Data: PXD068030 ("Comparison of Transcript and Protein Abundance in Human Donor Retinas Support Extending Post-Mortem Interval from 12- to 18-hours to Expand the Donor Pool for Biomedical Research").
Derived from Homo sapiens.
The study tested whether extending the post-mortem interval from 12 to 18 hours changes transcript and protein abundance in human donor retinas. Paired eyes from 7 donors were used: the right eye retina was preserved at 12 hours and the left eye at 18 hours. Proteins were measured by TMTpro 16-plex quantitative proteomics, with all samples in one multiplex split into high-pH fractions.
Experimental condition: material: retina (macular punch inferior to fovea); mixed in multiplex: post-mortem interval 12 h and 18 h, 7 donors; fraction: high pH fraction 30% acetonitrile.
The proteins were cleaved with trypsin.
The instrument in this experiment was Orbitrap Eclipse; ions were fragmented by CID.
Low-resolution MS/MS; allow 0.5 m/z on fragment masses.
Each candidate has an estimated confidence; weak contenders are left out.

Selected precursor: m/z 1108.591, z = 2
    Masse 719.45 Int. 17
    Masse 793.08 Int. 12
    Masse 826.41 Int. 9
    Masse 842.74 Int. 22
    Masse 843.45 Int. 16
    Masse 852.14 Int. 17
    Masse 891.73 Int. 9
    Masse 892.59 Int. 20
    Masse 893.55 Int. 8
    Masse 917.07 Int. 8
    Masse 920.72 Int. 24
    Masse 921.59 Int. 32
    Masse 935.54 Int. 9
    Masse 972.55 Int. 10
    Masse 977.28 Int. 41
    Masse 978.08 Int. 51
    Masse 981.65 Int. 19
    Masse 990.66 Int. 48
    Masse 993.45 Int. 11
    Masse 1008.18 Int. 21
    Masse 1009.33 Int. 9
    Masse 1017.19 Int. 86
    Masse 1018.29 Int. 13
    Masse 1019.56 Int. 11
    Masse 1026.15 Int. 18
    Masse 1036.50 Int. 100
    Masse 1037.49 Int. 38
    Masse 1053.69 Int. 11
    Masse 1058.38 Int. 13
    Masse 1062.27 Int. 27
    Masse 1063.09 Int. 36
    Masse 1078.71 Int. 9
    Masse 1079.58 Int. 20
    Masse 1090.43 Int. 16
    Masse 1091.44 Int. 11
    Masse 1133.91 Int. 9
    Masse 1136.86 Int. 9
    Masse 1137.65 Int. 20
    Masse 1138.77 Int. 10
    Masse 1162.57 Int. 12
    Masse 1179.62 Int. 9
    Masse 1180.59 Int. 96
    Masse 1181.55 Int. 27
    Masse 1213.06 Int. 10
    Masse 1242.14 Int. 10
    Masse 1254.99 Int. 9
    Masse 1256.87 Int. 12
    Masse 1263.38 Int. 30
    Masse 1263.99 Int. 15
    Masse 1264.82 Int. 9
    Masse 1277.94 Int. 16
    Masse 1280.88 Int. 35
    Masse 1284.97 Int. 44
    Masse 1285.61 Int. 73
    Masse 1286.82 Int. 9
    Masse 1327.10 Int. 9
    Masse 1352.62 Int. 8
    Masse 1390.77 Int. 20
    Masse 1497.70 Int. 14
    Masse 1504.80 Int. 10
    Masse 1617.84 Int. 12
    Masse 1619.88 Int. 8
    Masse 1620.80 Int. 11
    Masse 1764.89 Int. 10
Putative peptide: (+304.21)-STLITDGSTPINLFNTAF (prob. 0.99)
Mods: a TMTpro tag on the N-terminus | Formula: C94[13C]7H159N21[15N]2O32 | Calculated monoisotopic mass: 2215.1697 Da | Bond coverage: 8 of 17 | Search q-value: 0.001 | Protein match: Major vault protein (MVP, Q14764) | Observed mass: 2215.167 Da | Order not fixed by the main ion series: S1-I4, T5-D6, G7-S8, P10-I11, N15-F18
Fragment assignments: [(719.45, "b4"), (826.41, "y7"), (935.54, "b6"), (1019.56, "y9-NH3"), (1036.50, "y9"), (1037.49, "y9 13C"), (1079.58, "b8"), (1137.65, "y10"), (1138.77, "y10 13C"), (1162.57, "b9-H2O"), (1180.59, "b9"), (1181.55, "b9 13C"), (1390.77, "b11"), (1497.70, "y14"), (1504.80, "b12"), (1617.84, "b13"), (1764.89, "b14")]